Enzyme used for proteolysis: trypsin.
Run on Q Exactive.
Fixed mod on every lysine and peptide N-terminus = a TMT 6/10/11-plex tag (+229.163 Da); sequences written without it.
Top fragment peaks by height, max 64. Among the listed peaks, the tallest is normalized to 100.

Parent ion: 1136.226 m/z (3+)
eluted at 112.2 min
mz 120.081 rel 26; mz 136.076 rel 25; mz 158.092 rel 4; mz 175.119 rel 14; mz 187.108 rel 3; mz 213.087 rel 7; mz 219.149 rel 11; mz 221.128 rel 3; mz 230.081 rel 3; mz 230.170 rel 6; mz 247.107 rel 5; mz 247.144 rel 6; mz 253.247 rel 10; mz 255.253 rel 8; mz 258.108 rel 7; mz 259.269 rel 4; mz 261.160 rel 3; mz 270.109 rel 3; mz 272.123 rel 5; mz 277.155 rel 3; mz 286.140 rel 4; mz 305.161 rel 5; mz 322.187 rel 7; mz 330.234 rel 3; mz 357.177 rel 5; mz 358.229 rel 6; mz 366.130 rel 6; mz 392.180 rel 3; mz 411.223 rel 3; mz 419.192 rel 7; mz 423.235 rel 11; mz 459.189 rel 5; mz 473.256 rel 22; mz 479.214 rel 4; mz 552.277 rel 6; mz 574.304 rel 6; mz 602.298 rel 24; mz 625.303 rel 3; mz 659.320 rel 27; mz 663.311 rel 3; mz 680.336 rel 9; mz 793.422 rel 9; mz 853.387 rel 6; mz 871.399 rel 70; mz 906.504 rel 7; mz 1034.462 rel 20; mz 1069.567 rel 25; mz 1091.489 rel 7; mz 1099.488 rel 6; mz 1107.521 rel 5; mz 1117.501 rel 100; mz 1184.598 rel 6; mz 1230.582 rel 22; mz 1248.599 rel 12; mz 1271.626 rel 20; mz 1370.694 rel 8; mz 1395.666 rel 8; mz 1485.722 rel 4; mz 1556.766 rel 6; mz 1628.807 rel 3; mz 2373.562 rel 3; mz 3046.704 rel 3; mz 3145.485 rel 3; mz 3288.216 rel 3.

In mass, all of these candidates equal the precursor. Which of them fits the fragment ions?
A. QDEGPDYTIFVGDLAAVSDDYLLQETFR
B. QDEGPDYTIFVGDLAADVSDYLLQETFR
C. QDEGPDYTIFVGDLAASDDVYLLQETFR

B.

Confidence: confident
Labelled peaks: 120.08 -> imm F, 136.08 -> imm Y, 158.09 -> y1-NH3, 175.12 -> y1, 187.11 -> internal VS, 213.09 -> internal PD, 219.15 -> internal FV-CO, 230.17 -> cleaved tag, 247.14 -> internal FV, 258.11 -> internal QE, 261.16 -> internal IF, 270.11 -> internal GPD, 272.12 -> internal VGD, 277.16 -> internal YL, 286.14 -> internal GDL, 305.16 -> y2-NH3, 322.19 -> y2, 330.23 -> a1, 357.18 -> internal GDLA, 358.23 -> b1, 366.13 -> internal SDY, 392.18 -> internal DYL, 419.19 -> internal FVGD, 423.24 -> y3, 473.26 -> b2, 479.21 -> internal SDYL, 552.28 -> y4, 574.30 -> a3, 602.30 -> b3, 659.32 -> b4, 663.31 -> y5-NH3, 680.34 -> y5, 793.42 -> y6, 853.39 -> b6-H2O, 871.40 -> b6, 906.50 -> y7, 1034.46 -> b7, 1069.57 -> y8, 1117.50 -> b8-H2O, 1184.60 -> y9, 1230.58 -> b9-H2O, 1248.60 -> b9, 1271.63 -> y10, 1370.69 -> y11, 1395.67 -> b10, 1485.72 -> y12, 1556.77 -> y13